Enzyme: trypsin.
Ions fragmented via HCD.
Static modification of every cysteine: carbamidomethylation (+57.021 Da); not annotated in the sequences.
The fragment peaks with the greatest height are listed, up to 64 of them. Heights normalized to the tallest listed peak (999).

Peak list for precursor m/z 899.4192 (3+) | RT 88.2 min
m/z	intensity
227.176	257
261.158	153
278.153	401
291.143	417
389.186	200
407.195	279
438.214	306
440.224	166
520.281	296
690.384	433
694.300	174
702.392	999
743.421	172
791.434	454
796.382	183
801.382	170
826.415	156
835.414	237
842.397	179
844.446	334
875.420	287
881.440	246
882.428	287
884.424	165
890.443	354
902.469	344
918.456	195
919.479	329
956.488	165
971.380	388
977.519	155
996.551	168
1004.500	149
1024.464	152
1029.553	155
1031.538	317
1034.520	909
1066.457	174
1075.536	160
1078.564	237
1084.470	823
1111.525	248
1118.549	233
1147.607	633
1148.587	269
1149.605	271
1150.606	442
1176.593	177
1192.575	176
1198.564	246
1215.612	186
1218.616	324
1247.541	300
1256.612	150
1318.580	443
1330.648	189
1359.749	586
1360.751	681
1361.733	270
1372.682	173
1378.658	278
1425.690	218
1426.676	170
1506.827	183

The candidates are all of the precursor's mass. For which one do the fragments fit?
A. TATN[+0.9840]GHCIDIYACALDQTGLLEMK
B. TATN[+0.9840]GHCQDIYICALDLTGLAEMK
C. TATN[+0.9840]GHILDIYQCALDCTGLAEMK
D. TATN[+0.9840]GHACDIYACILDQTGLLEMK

The answer is A. Counting the matched b and y ions gives 14 for A, 2 for B, 3 for C and 8 for D.

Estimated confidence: probable
Assignments:
278.153: y2
407.195: y3
520.281: y4
690.384: y6
791.434: y7
919.479: y8
1034.520: y9
1147.607: y10
1218.616: y11
1378.658: y12
971.380: b9
1084.470: b10
1247.541: b11
1318.580: b12
389.186: y3-H2O
902.469: y8-NH3
1066.457: b10-H2O